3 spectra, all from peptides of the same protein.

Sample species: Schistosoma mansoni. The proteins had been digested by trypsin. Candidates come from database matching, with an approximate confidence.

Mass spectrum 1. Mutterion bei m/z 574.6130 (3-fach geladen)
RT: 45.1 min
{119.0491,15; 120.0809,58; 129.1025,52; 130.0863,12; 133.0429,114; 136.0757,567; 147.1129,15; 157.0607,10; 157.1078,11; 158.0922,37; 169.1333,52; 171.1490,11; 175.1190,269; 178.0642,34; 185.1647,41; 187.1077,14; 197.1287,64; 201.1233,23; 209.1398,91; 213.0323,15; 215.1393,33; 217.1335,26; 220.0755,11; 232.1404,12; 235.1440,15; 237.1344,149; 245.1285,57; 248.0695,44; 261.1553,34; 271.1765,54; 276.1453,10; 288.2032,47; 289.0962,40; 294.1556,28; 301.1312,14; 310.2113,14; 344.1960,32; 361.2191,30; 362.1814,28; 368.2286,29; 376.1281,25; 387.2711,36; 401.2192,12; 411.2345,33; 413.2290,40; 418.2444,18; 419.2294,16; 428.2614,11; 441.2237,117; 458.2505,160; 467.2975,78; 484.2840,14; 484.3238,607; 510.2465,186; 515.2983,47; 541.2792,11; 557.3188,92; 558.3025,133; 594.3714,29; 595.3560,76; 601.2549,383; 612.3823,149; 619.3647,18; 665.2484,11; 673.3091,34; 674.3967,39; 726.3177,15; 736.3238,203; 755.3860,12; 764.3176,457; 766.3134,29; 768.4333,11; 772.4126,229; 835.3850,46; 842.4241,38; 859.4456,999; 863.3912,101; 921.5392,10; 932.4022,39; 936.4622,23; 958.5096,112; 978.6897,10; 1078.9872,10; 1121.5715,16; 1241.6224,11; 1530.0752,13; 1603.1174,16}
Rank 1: HVGFC(+57.02)YVSC(+57.02)QPVIR - very high
Explained peaks: 859.45 [y7]; 484.32 [y4]; 136.08 [imm(Y)]; 764.32 [b6]; 601.25 [b5]; 175.12 [y1]; 772.41 [y6]; 736.32 [a6]; 237.13 [b2]; 612.38 [y5]; 441.22 [b4]; 133.04 [imm(C(cam))]; 958.51 [y8]; 863.39 [b7]; 209.14 [a2]; 467.30 [y4-NH3]; 595.36 [y5-NH3]; 197.13 [internal-PV]; 120.08 [imm(F)]; 271.18 [y2-NH3]; 169.13 [internal-PV-CO]; 288.20 [y2]; 248.07 [internal-SC(+57.02)]; 413.23 [a4]; 289.10 [internal-C(+57.02)Q]; 932.40 [b8-H2O]; 842.42 [y7-NH3]; 158.09 [y1-NH3]; 387.27 [y3]; 294.16 [b3]; 376.13 [internal-SC(+57.02)Q]; 1121.57 [y9]; 301.13 [b5++]; 310.21 [internal-PVI]; 187.11 [internal-VS]; 755.39 [y6-NH3]; 157.11 [y1-H2O]; 220.08 [internal-SC(+57.02)-CO]; 276.15 [b3-H2O]

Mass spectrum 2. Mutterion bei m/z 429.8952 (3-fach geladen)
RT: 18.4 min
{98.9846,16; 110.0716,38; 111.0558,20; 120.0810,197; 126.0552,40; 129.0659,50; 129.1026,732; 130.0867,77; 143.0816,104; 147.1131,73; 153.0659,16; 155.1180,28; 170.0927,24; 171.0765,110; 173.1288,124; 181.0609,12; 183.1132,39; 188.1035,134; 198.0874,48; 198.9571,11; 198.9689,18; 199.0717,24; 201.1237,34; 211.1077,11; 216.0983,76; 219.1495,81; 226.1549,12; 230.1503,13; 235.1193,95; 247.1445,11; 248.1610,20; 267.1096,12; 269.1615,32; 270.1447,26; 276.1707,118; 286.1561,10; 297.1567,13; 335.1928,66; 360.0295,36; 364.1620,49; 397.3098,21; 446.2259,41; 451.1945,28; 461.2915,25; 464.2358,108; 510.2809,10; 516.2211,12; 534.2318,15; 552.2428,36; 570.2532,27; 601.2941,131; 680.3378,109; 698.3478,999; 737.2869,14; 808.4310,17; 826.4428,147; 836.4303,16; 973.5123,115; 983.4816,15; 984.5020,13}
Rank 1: NTVFKPHESTK - very high
Explained peaks: 698.35 [y6]; 129.10 [y1-H2O]; 120.08 [imm(F)]; 826.44 [y7]; 188.10 [a2]; 601.29 [y5]; 173.13 [internal-TV-CO]; 276.17 [internal-FK]; 973.51 [y8]; 680.34 [y6-H2O]; 464.24 [y4]; 235.12 [internal-PH]; 219.15 [internal-VF-CO]; 130.09 [y1-NH3]; 216.10 [b2]; 147.11 [y1]; 335.19 [y3]; 364.16 [internal-PHE]; 198.09 [b2-H2O]; 446.23 [y4-H2O]; 183.11 [internal-TV-H2O]; 110.07 [imm(H)]; 552.24 [internal-PHEST]; 201.12 [internal-TV]; 451.19 [internal-PHES]; 199.07 [b2-NH3]; 248.16 [y2]; 808.43 [y7-H2O]; 230.15 [y2-H2O]; 297.16 [b3-H2O]; 267.11 [internal-HE]; 226.15 [internal-KP]; 247.14 [internal-VF]; 510.28 [internal-FKPH]

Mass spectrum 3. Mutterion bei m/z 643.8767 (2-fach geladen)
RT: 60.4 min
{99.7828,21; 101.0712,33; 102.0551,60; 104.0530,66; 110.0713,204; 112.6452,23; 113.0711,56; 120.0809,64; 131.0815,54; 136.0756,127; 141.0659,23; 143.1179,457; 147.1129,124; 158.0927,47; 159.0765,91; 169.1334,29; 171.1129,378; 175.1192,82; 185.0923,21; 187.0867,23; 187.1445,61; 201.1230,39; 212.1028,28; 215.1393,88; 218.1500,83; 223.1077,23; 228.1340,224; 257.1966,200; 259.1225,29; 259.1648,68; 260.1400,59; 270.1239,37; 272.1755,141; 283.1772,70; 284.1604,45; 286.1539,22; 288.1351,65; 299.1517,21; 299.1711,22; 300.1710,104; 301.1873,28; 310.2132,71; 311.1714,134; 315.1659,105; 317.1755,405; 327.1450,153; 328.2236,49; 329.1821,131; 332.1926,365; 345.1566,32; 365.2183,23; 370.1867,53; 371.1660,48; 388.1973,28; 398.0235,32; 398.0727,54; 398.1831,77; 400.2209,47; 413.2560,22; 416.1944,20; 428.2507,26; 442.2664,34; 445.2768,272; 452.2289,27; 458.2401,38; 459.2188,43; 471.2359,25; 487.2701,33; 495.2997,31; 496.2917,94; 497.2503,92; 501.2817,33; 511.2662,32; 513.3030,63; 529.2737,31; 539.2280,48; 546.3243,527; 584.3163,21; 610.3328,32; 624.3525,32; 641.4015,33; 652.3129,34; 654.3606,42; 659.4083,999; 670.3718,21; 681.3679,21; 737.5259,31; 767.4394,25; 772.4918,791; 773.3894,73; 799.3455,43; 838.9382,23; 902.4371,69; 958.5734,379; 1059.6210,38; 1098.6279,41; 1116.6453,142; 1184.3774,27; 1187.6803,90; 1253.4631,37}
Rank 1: VAGTWILTINAK - very high
Explained peaks: 659.41 [y6]; 772.49 [y7]; 546.32 [y5]; 143.12 [a2]; 958.57 [y8]; 171.11 [b2]; 332.19 [y3]; 445.28 [y4]; 228.13 [b3]; 327.15 [internal-GTW-H2O]; 1116.65 [y10]; 272.18 [internal-WI-CO]; 311.17 [b4-H2O]; 329.18 [b4]; 147.11 [y1]; 315.17 [y3-NH3]; 300.17 [internal-WI]; 497.25 [b5-H2O]; 159.08 [internal-GT]; 1187.68 [y11]; 215.14 [internal-LT]; 218.15 [y2]; 310.21 [internal-ILT-H2O]; 288.14 [internal-TW]; 187.14 [internal-LT-CO]; 260.14 [internal-TW-CO]; 131.08 [internal-GT-CO]; 328.22 [internal-ILT]; 400.22 [internal-TINA]; 1098.63 [y10-H2O]; 201.12 [y2-NH3]; 458.24 [internal-GTWI]; 1059.62 [y9]; 270.12 [internal-TW-H2O]; 442.27 [internal-LTIN]; 641.40 [y6-H2O]; 610.33 [b6-H2O]; 345.16 [internal-GTW]; 301.19 [a4]; 428.25 [y4-NH3]; 141.07 [internal-GT-H2O]; 299.17 [internal-INA]; 413.26 [internal-WIL]; 416.19 [internal-AGTW]

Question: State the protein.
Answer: Ig domain-containing protein (C4Q5U5).

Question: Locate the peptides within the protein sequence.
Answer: VAGTWILTINAK (113-124), HVGFCYVSCQPVIR (129-142), NTVFKPHESTK (193-203).

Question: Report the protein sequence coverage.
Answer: Together they cover 37 out of 291 residues (13%).